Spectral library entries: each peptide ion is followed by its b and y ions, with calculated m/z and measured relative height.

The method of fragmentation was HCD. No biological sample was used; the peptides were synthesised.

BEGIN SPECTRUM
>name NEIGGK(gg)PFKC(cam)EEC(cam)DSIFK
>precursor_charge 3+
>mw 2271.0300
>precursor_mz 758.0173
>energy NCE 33
m/z, Intensität, Zuordnung
147.113, 230, y_1
244.093, 1000, b_2
294.181, 510, y_2
357.182, 590, b_6²⁺
385.181, 30, y_6²⁺
407.265, 50, y_3
494.297, 220, y_4
609.324, 60, y_5
658.286, 140, y_10²⁺
713.358, 30, b_6
731.821, 60, y_11²⁺
769.355, 150, y_6
780.347, 590, y_12²⁺
898.398, 140, y_7
901.416, 110, y_13²⁺
929.927, 120, y_14²⁺
958.438, 640, y_15²⁺
1014.979, 350, y_16²⁺
1027.440, 110, y_8
1079.501, 30, y_17²⁺
1187.471, 280, y_9
1315.566, 100, y_10
1462.634, 40, y_11
1559.687, 340, y_12
END SPECTRUM

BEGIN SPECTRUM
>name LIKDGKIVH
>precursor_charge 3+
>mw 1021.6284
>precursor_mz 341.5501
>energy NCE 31
m/z, Intensität, Zuordnung
156.077, 1000, y_1
227.175, 30, b_2
255.145, 290, y_2
277.176, 220, y_5²⁺
334.690, 20, y_6²⁺
368.229, 230, y_3
398.737, 470, y_7²⁺
455.279, 100, y_8²⁺
470.297, 100, b_4
553.346, 140, y_5
668.373, 410, y_6
796.468, 90, y_7
END SPECTRUM

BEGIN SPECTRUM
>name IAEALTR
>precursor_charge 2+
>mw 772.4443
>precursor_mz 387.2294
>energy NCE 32
m/z, Intensität, Zuordnung
175.119, 140, y_1
185.128, 210, b_2
276.167, 80, y_2
314.171, 40, b_3
385.208, 20, b_4
389.251, 100, y_3
460.288, 400, y_4
589.330, 790, y_5
660.367, 1000, y_6
END SPECTRUM

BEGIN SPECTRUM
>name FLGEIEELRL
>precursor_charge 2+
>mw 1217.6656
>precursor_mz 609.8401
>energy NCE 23
m/z, Intensität, Zuordnung
261.160, 340, b_2
288.203, 40, y_2
318.181, 50, b_3
386.732, 10, y_6²⁺
401.287, 40, y_3
447.224, 140, b_4
479.764, 20, y_8²⁺
530.330, 70, y_4
536.306, 60, y_9²⁺
544.293, 100, b_9²⁺
560.308, 60, b_5
659.372, 250, y_5
689.350, 20, b_6
772.456, 250, y_6
818.393, 20, b_7
901.499, 60, y_7
931.477, 10, b_8
958.520, 1000, y_8
1071.604, 50, y_9
END SPECTRUM

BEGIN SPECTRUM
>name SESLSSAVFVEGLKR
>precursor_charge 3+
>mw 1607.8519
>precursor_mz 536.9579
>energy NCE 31
m/z, Intensität, Zuordnung
175.119, 180, y_1
217.082, 980, b_2
237.163, 10, y_4²⁺
301.685, 20, y_5²⁺
303.214, 60, y_2
304.114, 270, b_3
351.219, 50, y_6²⁺
416.298, 30, y_3
417.198, 10, b_4
424.753, 150, y_7²⁺
473.319, 310, y_4
474.287, 130, y_8²⁺
509.806, 140, y_9²⁺
553.322, 290, y_10²⁺
596.838, 1000, y_11²⁺
602.362, 410, y_5
653.380, 240, y_12²⁺
696.896, 830, y_13²⁺
701.430, 390, y_6
761.417, 30, y_14²⁺
848.499, 720, y_7
947.567, 250, y_8
1018.604, 100, y_9
1105.636, 80, y_10
1192.668, 130, y_11
END SPECTRUM

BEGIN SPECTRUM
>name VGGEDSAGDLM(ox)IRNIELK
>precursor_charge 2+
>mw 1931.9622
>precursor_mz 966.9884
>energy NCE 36
m/z, Intensität, Zuordnung
147.113, 540, y_1
157.097, 310, b_2
214.119, 380, b_3
260.197, 1000, y_2
343.161, 280, b_4
389.239, 240, y_3
458.188, 200, b_5
616.366, 60, y_5
659.363, 40, y_11²⁺
738.398, 160, y_13²⁺
772.468, 360, y_6
788.306, 150, b_9
885.552, 170, y_7
917.454, 160, y_17²⁺
1032.587, 230, y_8
1145.671, 310, y_9
1317.719, 370, y_11
1388.757, 170, y_12
1475.789, 180, y_13
END SPECTRUM

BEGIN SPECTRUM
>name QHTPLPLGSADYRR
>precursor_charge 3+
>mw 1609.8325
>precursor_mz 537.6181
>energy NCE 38
m/z, Intensität, Zuordnung
175.119, 310, y_1
247.645, 330, y_3²⁺
266.125, 180, b_2
367.172, 20, b_3
384.193, 30, y_6²⁺
412.704, 80, y_7²⁺
469.246, 60, y_8²⁺
494.283, 150, y_3
517.773, 1000, y_9²⁺
574.315, 160, y_10²⁺
609.310, 20, y_4
622.841, 500, y_11²⁺
673.365, 220, y_12²⁺
674.362, 40, b_6
680.347, 20, y_5
767.379, 20, y_6
824.401, 70, y_7
937.485, 30, y_8
1034.538, 100, y_9
1147.622, 10, y_10
END SPECTRUM

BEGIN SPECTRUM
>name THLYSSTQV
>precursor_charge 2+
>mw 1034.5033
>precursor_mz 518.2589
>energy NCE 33
m/z, Intensität, Zuordnung
118.086, 300, y_1
239.114, 830, b_2
246.145, 110, y_2
301.650, 50, b_5²⁺
347.193, 20, y_3
352.198, 1000, b_3
515.261, 560, b_4
602.293, 440, b_5
689.325, 220, b_6
790.373, 100, b_7
918.432, 70, b_8
END SPECTRUM